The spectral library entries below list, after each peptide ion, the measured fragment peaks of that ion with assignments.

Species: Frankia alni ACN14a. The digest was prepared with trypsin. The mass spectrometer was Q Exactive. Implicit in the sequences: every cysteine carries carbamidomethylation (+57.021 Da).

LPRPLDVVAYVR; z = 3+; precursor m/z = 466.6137
791.477|21.9% b7+
720.407|8.0%
692.410|50.2% b6+
642.877|16.5% y11++
621.336|4.5%
607.356|17.3% y5+
579.323|8.8% internal-PRPLD
544.291|4.2%
508.289|50.9% y4+
437.251|14.6% y3+
433.085|7.2%
413.252|4.9%
387.269|4.8%
363.024|10.2%
361.026|5.8%
352.163|8.9%
346.708|8.0% b6++
334.151|4.6%
274.187|5.7% y2+
273.969|14.0%
257.161|7.2% y2-NH3+
254.160|4.2%
253.093|30.6%
241.996|6.1%
224.995|100.0%
213.158|5.4%
210.025|46.8%
185.165|8.8%
178.053|4.1%
175.119|30.2% y1+
171.113|4.7%
160.043|20.7%
158.093|5.9% y1-NH3+
143.118|5.8%
136.076|7.4% imm Y
130.065|6.6%
120.081|8.2%
115.975|4.6%
113.071|4.4%
110.072|37.8%
Estimated confidence: almost certain, 99%

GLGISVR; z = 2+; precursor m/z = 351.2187
531.325|69.1% y5+
514.302|2.2% y5-NH3+
513.316|1.1% y5-H2O+
496.288|1.3%
474.304|5.6% y4+
458.308|1.2%
361.219|18.8% y3+
344.194|4.1% y3-NH3+
342.214|10.1% precursor-H2O++
339.206|1.0%
327.701|2.0%
313.223|1.4%
274.189|1.6% y2+
258.145|1.5% internal-GIS
257.161|2.5% y2-NH3+
240.134|1.1% internal-GIS-H2O
228.134|5.9% b3+
187.108|2.5% internal-SV
175.119|12.4% y1+
173.129|2.5%
171.113|19.5% b2+
159.112|1.8% internal-SV-CO
158.093|2.0% y1-NH3+
157.134|1.1%
143.118|100.0% a2+
86.097|34.5% imm L/I
72.082|1.5% imm V
Estimated confidence: almost certain, 99%

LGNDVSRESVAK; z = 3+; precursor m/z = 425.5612
1015.479|19.1%
987.476|8.1%
944.444|18.8%
916.451|10.3%
886.369|10.2%
776.426|11.6% y7+
587.776|28.1%
585.275|9.6%
581.297|100.0% y11++
573.318|37.4%
572.785|11.3% y11-NH3++
572.314|20.0%
559.320|14.6%
552.786|24.5% y10++
530.264|33.4%
495.763|10.7% y9++
494.743|10.6%
470.248|11.7%
438.252|20.4% y8++
437.230|54.5%
377.205|11.7%
348.693|21.2%
287.098|10.7% internal-GND
218.150|34.3% y2+
217.082|20.0%
200.139|9.0% y2-H2O+
189.087|30.6%
175.119|33.4%
171.113|24.7% b2+
171.077|18.2%
165.103|18.3%
158.093|8.1%
147.113|44.6% y1+
144.066|21.7%
143.118|42.4% a2+
130.087|28.5% y1-NH3+
129.103|46.5% y1-H2O+
129.066|11.2%
120.081|39.3%
110.072|19.4%
Estimated confidence: almost certain, 99%

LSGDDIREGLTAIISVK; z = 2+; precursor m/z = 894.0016
1640.892|17.7% b16+
1612.888|15.9% a16+
1541.820|24.2% b15+
1523.812|17.3% b15-H2O+
1454.786|39.1% b14+
1426.790|22.2% a14+
1341.704|80.4% b13+
1313.709|22.5% a13+
1228.619|77.2% b12+
1205.655|54.4%
1204.653|23.3%
1157.581|10.7% b11+
1074.615|100.0%
1073.612|59.3%
1056.537|14.6% b10+
884.994|28.6% precursor-H2O++
762.407|13.3% b15-H2O++
707.917|20.6% y13++
671.351|23.9% b13++
657.357|16.9%
650.404|73.4% y12++
614.813|60.4% b12++
605.808|50.7% b12-H2O++
600.815|13.4%
579.295|23.1% b11++
570.287|19.1% b11-H2O++
558.267|17.3%
549.266|18.5%
446.298|43.4% y4+
425.215|32.2%
397.219|12.8%
333.213|86.0% y3+
326.146|29.1%
246.181|38.3% y2+
212.103|21.5%
201.123|18.0% b2+
175.119|20.7%
147.113|64.5% y1+
130.087|32.4% y1-NH3+
129.102|35.0% y1-H2O+
Estimated confidence: almost certain, 99%